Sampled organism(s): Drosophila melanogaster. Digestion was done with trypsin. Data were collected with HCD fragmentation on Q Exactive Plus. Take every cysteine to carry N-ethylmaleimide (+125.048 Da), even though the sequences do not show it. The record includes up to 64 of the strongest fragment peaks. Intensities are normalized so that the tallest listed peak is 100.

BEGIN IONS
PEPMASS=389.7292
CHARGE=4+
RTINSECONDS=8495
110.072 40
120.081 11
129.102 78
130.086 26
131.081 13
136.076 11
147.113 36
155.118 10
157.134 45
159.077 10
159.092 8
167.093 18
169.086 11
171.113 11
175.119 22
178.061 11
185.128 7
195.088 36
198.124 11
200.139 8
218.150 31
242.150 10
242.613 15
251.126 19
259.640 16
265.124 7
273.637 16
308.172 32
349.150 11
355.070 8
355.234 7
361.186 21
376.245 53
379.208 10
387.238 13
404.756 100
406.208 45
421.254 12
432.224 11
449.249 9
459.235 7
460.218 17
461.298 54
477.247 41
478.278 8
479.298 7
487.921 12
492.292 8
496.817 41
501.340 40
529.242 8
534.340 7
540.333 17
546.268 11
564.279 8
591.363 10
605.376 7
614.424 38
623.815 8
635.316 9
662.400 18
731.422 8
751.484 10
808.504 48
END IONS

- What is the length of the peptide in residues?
  Its length is 15 residues.

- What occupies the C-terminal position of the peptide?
  That is lysine (K).

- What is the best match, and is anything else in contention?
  {"KYNASAIGHLLGLAK": "very strong"}

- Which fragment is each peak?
  147.113 (y(1)); 218.150 (y(2)); 501.340 (y(5)); 614.424 (y(6)); 751.484 (y(7)); 376.245 (y(7)++); 808.504 (y(8)); 404.756 (y(8)++); 461.298 (y(9)++); 496.817 (y(10)++); 540.333 (y(11)++); 406.208 (b(3)); 477.247 (b(4)); 564.279 (b(5)); 635.316 (b(6)); 129.102 (y(1)-H2O); 130.086 (y(1)-NH3); 200.139 (y(2)-H2O); 459.235 (b(4)-H2O); 460.218 (b(4)-NH3); 546.268 (b(5)-H2O); 273.637 (b(5)-H2O++); 449.249 (a(4)); 131.081 (int. AS-CO); 157.134 (int. AI-CO); 159.077 (int. AS); 167.093 (int. GH-CO); 171.113 (int. IG); 185.128 (int. AI); 195.088 (int. GH); 242.150 (int. AIG); 308.172 (int. IGH); 349.150 (int. YNA); 355.234 (int. LGLA); 379.208 (int. AIGH); 421.254 (int. IGHL); 110.072 (Imm-H); 136.076 (Imm-Y)

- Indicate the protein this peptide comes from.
  Proteasome-associated protein ECM29 homolog (CG8858, Q9V677), residues 1442 to 1456.

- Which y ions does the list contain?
  y1, y2, y5, y6, y7, y8, y9, y10 and y11.

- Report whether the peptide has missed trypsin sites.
  1 in total, after K1.

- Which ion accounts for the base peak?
  The signal at m/z 404.756 is annotated y(8)++: the last 8 residues (GHLLGLAK), charge 2+.